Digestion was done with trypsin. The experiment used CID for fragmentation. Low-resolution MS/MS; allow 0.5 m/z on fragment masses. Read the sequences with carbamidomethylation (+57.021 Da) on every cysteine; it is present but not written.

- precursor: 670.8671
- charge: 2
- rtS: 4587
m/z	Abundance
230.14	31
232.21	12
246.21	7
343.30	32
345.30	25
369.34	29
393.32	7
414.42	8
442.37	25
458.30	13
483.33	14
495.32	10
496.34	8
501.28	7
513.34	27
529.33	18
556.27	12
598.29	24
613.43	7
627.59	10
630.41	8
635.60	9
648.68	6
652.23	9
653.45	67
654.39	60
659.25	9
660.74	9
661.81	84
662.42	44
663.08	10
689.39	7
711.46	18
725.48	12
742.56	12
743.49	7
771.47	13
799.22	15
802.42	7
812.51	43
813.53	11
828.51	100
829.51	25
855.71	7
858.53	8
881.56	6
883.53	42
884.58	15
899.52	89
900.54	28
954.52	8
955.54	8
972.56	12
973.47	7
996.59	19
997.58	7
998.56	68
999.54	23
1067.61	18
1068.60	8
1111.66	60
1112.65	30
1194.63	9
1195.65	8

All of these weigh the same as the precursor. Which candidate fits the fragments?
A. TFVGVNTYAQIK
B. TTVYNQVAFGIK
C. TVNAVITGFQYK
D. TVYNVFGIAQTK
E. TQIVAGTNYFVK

Select E (TQIVAGTNYFVK). Tally of matched b and y ions: 1 for A, 1 for B, 5 for C, 1 for D and 14 for E.

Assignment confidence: confident
Peak identities: 246.21: y(2), 393.32: y(3), 556.27: y(4), 771.47: y(6), 828.51: y(7), 899.52: y(8), 998.56: y(9), 1111.66: y(10), 230.14: b(2), 343.30: b(3), 442.37: b(4), 513.34: b(5), 1194.63: b(11), 881.56: y(8)-18, 495.32: b(5)-18, 653.45: b(7)-18, 1067.61: a(10), 661.81: prec-18^2+, 829.51: y(7) M+1, 900.54: y(8) M+1, 999.54: y(9) M+1, 1112.65: y(10) M+1, 1195.65: b(11) M+1